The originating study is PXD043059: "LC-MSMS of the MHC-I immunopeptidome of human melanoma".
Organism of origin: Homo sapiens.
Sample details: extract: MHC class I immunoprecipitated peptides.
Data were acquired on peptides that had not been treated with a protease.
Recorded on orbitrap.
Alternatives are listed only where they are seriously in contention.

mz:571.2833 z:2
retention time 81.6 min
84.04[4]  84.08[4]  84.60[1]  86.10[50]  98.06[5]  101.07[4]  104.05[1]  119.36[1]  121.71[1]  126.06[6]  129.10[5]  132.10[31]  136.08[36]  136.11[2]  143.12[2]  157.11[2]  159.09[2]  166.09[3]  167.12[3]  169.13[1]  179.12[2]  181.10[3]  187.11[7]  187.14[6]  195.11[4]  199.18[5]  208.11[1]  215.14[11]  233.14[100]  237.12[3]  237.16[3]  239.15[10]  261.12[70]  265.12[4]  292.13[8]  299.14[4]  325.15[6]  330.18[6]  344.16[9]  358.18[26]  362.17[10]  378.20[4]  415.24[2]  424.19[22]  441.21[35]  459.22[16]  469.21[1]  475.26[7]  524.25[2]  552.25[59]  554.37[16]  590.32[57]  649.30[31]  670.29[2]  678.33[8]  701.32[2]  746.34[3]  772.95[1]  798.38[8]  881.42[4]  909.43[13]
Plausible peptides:
* PYYQPPYTL	firm, 99%
Elemental formula: C57H76N10O15; Precursor error: +2.5 ppm; Taxon: Homo sapiens; Observed mass: 1140.552 Da; Order not fixed by the main ion series: P1-Y2, P6-T8
Peak assignments:
- y1, 132.10
- y5, 590.32
- b2, 261.12
- b3, 424.19
- b4, 552.25
- b5, 649.30
- y2-18, 215.14
- y3-18, 378.20
- y4-18, 475.26
- a4, 524.25
- int PP-28, 167.12
- int PP, 195.11
- int YT-28, 237.12
- int YT, 265.12
- int YQ, 292.13
- int PYT-18, 344.16
- int PPY, 358.18
- int PYT, 362.17
- int PPYT, 459.22
- immonium Q-17, 84.04
- immonium L/I, 86.10
- immonium Q, 101.07
- immonium Y, 136.08